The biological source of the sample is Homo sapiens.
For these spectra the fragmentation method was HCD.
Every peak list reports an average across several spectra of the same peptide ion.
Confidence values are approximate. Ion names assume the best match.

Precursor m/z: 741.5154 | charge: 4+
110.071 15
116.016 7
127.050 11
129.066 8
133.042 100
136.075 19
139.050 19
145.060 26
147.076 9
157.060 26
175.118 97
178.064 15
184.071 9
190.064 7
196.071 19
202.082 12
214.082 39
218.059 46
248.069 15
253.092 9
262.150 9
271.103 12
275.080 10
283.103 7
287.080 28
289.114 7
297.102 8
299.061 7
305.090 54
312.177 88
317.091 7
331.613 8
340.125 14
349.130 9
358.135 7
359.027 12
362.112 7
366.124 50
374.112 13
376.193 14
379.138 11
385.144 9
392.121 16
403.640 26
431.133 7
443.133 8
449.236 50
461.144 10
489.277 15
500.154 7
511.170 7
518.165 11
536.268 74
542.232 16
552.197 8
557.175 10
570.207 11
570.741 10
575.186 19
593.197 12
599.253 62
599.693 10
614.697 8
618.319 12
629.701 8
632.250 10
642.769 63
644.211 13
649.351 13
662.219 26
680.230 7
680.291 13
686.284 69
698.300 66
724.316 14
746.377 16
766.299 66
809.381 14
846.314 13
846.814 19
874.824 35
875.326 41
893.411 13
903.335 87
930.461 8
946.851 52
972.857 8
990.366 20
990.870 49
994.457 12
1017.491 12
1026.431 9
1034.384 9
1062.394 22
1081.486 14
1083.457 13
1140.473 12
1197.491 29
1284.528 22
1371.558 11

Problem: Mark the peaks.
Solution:
a1: 133.042
y1: 175.118
y2: 312.177
y17^2: 903.335
y4: 536.268
y13^2: 686.284
y14^2: 766.299
y12^2: 642.769
y11^2: 599.253
b3: 305.090
y18^2: 946.851
y3: 449.236
b2: 218.059
y16^2 13C: 875.326
y16^2: 874.824
y11: 1197.491
b3-H2O: 287.080
b8-H2O: 662.219
int GS: 145.060
y21^2: 1062.394
y12: 1284.528
y19^2: 990.366
b7-H2O: 575.186
y15^2 13C: 846.814
y9^2: 542.232
b4: 392.121
int SC[+57.0215]: 248.069
H immonium: 110.071
y6: 809.381
b4-H2O: 374.112
y5: 649.351
y9: 1083.457
y15^2: 846.314
b7: 593.197
y10: 1140.473
int SGG: 202.082
b6-H2O: 518.165
y13: 1371.558
int GS-H2O: 127.050
b5-H2O: 461.144
int GGC[+57.0215]: 275.080
y10^2: 570.741
int SGG-H2O: 184.071
y8: 1026.431
int GGSC[+57.0215]: 362.112
a2: 190.064
b8: 680.230
int SSGG: 289.114

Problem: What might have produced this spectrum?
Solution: C[+57.0215]GSSSGGSC[+57.0215]GSSSGGC[+57.0215]C[+57.0215]SSGGGGC[+57.0215]C[+57.0215]LSHHR
Estimated confidence: 99%

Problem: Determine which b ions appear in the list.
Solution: b2, b3, b4, b7 and b8.

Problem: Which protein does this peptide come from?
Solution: Late cornified envelope protein 1B (LCE1B, Q5T7P3), residues 52 to 81 (not unique: other genes encoding it, 2).